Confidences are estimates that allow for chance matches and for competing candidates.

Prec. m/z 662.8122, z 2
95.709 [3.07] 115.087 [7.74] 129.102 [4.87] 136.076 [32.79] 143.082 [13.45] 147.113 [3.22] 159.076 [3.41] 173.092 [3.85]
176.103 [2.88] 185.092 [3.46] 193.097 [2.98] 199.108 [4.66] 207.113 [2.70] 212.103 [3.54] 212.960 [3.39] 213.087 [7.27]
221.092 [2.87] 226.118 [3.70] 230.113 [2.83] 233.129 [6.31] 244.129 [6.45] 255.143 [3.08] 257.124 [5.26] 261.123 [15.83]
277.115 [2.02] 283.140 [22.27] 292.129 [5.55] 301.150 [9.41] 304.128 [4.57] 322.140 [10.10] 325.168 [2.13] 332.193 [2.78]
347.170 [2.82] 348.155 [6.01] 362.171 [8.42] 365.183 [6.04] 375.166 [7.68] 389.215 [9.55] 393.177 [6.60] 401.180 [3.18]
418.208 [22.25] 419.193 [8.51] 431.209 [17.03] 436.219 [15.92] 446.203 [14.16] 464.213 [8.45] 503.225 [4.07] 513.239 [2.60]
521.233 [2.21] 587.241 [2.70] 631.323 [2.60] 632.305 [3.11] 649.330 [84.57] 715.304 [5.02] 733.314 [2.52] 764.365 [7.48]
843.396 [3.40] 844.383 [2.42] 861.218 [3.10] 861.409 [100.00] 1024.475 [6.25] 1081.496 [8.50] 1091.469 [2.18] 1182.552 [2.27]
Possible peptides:
* AATGYPDPYGGQK, 0.99
Mods: none
Molecular formula: C59H85N15O20
Theoretical neutral mass: 1323.6095 Da
Precursor error: +0.2 ppm
Order taken from the database: P6-D7, P8-Y9, G11-Q12
Annotated peaks:
95.709 [3.07][?] 115.087 [7.74][a2] 129.102 [4.87][y1-H2O] 136.076 [32.79][imm. Y] 143.082 [13.45][b2] 147.113 [3.22][y1] 159.076 [3.41][internal TG] 173.092 [3.85][internal AT]
176.103 [2.88][?] 185.092 [3.46][internal PD-CO] 193.097 [2.98][internal GY-CO] 199.108 [4.66][?] 207.113 [2.70][?] 212.103 [3.54][internal ATG-H2O] 212.960 [3.39][?] 213.087 [7.27][internal PD]
221.092 [2.87][internal GY] 226.118 [3.70][b3-H2O] 230.113 [2.83][internal ATG] 233.129 [6.31][internal YP-CO] 244.129 [6.45][b3] 255.143 [3.08][?] 257.124 [5.26][?] 261.123 [15.83][internal YP]
277.115 [2.02][?] 283.140 [22.27][b4-H2O] 292.129 [5.55][?] 301.150 [9.41][b4] 304.128 [4.57][internal TGY-H2O] 322.140 [10.10][internal TGY] 325.168 [2.13][y6^2] 332.193 [2.78][y3]
347.170 [2.82][?] 348.155 [6.01][?] 362.171 [8.42][?] 365.183 [6.04][?] 375.166 [7.68][internal PYGG] 389.215 [9.55][y4] 393.177 [6.60][internal ATGY] 401.180 [3.18][?]
418.208 [22.25][?] 419.193 [8.51][internal TGYP] 431.209 [17.03][y8^2] 436.219 [15.92][a5] 446.203 [14.16][b5-H2O] 464.213 [8.45][b5] 503.225 [4.07][internal PYGGQ] 513.239 [2.60][?]
521.233 [2.21][?] 587.241 [2.70][?] 631.323 [2.60][?] 632.305 [3.11][y6-NH3] 649.330 [84.57][y6] 715.304 [5.02][?] 733.314 [2.52][?] 764.365 [7.48][?]
843.396 [3.40][y8-H2O] 844.383 [2.42][y8-NH3] 861.218 [3.10][?] 861.409 [100.00][y8] 1024.475 [6.25][y9] 1081.496 [8.50][y10] 1091.469 [2.18][?] 1182.552 [2.27][y11]

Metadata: Sample species: Bos taurus. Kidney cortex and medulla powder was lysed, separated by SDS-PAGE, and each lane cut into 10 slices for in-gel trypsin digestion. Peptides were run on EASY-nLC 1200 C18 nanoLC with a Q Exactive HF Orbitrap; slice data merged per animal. Proteins were subjected to digestion with trypsin. Measurements were performed with Q Exactive HF as the instrument.